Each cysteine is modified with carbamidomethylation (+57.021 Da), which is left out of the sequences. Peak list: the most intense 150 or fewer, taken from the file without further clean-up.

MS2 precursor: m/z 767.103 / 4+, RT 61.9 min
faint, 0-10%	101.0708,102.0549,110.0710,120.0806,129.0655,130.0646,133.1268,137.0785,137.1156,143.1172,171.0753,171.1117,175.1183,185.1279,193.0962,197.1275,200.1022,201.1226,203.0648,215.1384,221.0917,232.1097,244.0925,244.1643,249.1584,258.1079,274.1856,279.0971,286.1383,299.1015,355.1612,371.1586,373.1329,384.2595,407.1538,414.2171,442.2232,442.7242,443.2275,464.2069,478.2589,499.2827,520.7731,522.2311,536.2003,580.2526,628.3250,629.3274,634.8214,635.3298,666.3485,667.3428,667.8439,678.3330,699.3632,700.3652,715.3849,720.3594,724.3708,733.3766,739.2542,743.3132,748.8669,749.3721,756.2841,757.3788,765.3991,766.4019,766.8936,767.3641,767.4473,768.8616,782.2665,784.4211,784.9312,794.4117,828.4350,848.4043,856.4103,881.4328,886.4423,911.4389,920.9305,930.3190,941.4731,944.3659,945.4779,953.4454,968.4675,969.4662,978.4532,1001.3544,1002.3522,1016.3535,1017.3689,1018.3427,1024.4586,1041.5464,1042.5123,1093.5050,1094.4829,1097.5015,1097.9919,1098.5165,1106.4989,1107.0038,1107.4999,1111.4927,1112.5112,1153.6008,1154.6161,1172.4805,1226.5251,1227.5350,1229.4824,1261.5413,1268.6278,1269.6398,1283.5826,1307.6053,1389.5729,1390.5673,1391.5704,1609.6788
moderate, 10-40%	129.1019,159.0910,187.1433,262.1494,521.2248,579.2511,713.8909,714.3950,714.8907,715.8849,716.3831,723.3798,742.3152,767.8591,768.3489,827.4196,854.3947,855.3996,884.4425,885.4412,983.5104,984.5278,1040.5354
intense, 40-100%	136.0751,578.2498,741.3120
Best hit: KAALDEAQGVGLDSTGYYDQEIYGGSDSR (prob. 0.99)
Mods: none
Formula: C130H197N35O51
Explained intensity: 60%
Source protein: Splicing factor 3B subunit 1 (SF3B1, O75533)
Species: Homo sapiens
Measured neutral mass: 3064.383 Da
Assigned peaks:
175.1183  y1 +R
262.1494  y2 +S
464.2069  y4 +SD
521.2248  y5 +G
578.2498  y6 +G
741.3120  y7 +Y
371.1586  y7++
854.3947  y8 +I
1111.4927  y10 +QE
1226.5251  y11 +D
1389.5729  y12 +Y
1609.6788  y14 +GY
384.2595  b4
499.2827  b5 +D
628.3250  b6 +E
699.3632  b7 +A
827.4196  b8 +Q
414.2171  b8++
884.4425  b9 +G
442.7242  b9++
983.5104  b10 +V
1040.5354  b11 +G
520.7731  b11++
1153.6008  b12 +L
1268.6278  b13 +D
634.8214  b13++
678.3330  b14++ +S
757.3788  b16++ +TG
1106.4989  b21++
1094.4829  y10-NH3
720.3594  b15-NH3++
748.8669  b16-NH3++
911.4389  b18-H2O++
1097.5015  b21-H2O++
143.1172  int. GL-CO
171.1117  int. GL
185.1279  int. AL
193.0962  int. GY-CO
200.1022  int. AQ
203.0648  int. DS
221.0917  int. GY
244.0925  int. DQ
258.1079  int. QE
279.0971  int. YD
286.1383  int. GLD
373.1329  int. DQE
407.1538  int. YDQ
101.0708  immonium Q
102.0549  immonium E
136.0751  immonium Y
137.0785  immonium Y isotope
443.2275  b9++ isotope
522.2311  y5 isotope
579.2511  y6 isotope
580.2526  y6 2nd isotope
629.3274  b6 isotope
700.3652  b7 isotope
742.3152  y7 isotope
743.3132  y7 2nd isotope
855.3996  y8 isotope
856.4103  y8 2nd isotope
885.4412  b9 isotope
886.4423  b9 2nd isotope
1041.5464  b11 isotope
1227.5350  y11 isotope
1269.6398  b13 isotope
1390.5673  y12 isotope
1391.5704  y12 2nd isotope

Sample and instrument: The sample under study is from Homo sapiens. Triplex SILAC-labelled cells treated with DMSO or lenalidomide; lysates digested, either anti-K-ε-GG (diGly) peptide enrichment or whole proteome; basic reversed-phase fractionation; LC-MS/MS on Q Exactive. Conditions of this sample: extract: whole proteome; method: triplex SILAC (light/medium/heavy), basic reversed-phase fractionation, Q Exactive; silac mix: light lenalidomide 1 uM, medium lenalidomide 10 uM, heavy DMSO; fraction: 19. Digestion of the proteins employed trypsin. Which fragmentation method? HCD.